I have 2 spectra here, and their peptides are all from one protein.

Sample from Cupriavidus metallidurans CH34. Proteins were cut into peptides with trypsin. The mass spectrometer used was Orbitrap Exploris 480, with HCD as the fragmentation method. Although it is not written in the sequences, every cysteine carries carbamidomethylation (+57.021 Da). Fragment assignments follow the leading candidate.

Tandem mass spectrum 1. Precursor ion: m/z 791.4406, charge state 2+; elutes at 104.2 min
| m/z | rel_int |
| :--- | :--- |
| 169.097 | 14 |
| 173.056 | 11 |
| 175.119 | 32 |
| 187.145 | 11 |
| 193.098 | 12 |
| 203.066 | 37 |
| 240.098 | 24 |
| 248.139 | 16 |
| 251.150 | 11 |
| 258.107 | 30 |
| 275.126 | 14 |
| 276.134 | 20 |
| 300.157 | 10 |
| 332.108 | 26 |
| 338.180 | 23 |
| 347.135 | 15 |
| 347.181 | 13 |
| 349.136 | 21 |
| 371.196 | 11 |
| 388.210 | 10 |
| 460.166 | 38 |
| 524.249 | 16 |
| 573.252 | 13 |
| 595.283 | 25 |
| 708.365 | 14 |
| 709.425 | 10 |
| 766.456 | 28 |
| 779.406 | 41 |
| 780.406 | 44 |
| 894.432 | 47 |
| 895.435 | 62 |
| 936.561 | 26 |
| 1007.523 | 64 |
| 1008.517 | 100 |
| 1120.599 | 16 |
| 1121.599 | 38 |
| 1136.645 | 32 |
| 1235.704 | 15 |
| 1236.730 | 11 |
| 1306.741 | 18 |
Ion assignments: 175.119 is y1 +R, 709.425 is y6, 766.456 is y7 +G, 936.561 is y9 +GL, 1136.645 is y11 +EA, 1235.704 is y12 +V, 1306.741 is y13 +A, 276.134 is b2 +QF, 248.139 is a2
Best match: QFAVEAGLGPVLQPR
Certainty: confident

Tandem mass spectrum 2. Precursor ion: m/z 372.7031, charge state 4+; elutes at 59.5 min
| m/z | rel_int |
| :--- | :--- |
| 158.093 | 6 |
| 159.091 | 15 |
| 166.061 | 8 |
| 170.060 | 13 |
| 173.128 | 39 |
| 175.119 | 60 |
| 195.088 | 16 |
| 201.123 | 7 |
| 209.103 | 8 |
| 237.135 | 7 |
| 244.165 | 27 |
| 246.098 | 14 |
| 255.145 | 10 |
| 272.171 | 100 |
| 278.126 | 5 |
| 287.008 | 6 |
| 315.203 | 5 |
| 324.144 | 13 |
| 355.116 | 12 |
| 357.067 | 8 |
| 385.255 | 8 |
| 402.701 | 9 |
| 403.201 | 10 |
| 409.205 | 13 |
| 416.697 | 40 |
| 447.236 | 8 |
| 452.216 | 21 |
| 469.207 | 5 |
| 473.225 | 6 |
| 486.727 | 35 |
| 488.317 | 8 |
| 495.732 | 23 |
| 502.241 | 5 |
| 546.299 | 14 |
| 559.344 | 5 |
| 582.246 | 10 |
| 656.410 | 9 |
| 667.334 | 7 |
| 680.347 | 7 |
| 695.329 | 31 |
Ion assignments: 175.119 is y1 +R, 272.171 is y2 +P, 385.255 is y3 +L, 656.410 is y6 +ASL, 195.088 is b2 +HG, 355.116 is b3 +C, 582.246 is b5 +LN, 695.329 is b6 +I, 416.697 is b7^2+ +H, 452.216 is b8^2+ +A, 495.732 is b9^2+ +S, 158.093 is y1-17, 255.145 is y2-17, 486.727 is b9-18^2+, 667.334 is a6, 173.128 is SL-28 internal, 201.123 is SL internal, 209.103 is HA internal
Best match: HGCLNIHASLLPR
Certainty: confident

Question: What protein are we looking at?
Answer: Methionyl-tRNA formyltransferase (fmt, Q1LHE0).

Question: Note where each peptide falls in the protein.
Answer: QFAVEAGLGPVLQPR (68-82), HGCLNIHASLLPR (128-140).

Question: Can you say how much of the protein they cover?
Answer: 28 of 344 residues covered (8%).